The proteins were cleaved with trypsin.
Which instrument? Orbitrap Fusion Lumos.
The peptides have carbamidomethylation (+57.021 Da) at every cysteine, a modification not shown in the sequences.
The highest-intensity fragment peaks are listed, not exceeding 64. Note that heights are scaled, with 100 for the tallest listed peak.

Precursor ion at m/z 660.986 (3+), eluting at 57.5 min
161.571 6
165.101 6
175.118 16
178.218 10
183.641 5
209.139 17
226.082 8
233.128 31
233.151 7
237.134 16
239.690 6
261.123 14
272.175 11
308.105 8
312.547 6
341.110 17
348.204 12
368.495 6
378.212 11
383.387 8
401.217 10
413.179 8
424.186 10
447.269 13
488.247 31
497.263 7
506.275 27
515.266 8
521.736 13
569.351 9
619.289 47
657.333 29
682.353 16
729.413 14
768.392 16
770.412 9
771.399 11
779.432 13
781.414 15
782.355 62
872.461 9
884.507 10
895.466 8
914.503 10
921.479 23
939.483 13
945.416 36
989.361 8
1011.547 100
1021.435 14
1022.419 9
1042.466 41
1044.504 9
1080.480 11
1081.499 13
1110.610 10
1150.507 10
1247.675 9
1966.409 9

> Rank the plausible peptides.
TTAAHSLVGTPYYMSPER
Certainty: high

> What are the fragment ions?
y1	175.12
y3	401.22
y4	488.25
y5	619.29
y6	782.36
y7	945.42
y8	1042.47
y8++	521.74
b7	682.35
b8	781.41
b10	939.48
b10-H2O	921.48
internal PYY	424.19
Likely also present: ENDMSPSNNVVPIHVPPTTENKPK (4+, m/z 661.83): b9 989.36, y9 1011.55, y10 1110.61, y11 1247.68